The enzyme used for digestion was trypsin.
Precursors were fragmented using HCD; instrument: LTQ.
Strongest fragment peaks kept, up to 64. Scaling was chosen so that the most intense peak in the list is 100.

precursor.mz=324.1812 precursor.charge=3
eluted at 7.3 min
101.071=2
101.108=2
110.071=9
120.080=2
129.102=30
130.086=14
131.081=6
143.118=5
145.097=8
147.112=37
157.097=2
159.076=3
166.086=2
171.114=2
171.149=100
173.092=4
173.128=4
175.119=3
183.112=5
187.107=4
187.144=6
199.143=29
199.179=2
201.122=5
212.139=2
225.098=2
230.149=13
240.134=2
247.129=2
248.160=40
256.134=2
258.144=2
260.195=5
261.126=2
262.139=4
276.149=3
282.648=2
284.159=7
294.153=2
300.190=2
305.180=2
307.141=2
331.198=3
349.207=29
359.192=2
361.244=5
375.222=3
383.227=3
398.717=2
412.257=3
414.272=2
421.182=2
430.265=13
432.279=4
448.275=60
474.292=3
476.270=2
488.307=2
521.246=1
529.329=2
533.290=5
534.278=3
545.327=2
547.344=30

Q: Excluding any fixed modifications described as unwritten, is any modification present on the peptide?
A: No, nothing to report.

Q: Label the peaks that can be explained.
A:
147.112: y1 +K
260.195: y2 +L
361.244: y3 +T
432.279: y4 +A
157.097: b2 +GV
294.153: b3 +H
130.086: y1-NH3
414.272: y4-H2O
398.717: y8-H2O²⁺
276.149: b3-H2O
521.246: b6-H2O
261.126: b6-H2O²⁺
129.102: a2
101.108: immonium K
110.071: immonium H

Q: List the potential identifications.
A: GVHSGTATLK
Assignment confidence: 0.99

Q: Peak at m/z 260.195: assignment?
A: m/z 260.195 is assigned as y2, that is, the last 2 residues (LK), charge 1+.

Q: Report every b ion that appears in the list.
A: b2 and b3.

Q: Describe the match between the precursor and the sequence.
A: A theoretical m/z of 324.1821 puts the error at -2.6 ppm.

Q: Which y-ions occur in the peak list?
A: y1, y2, y3 and y4.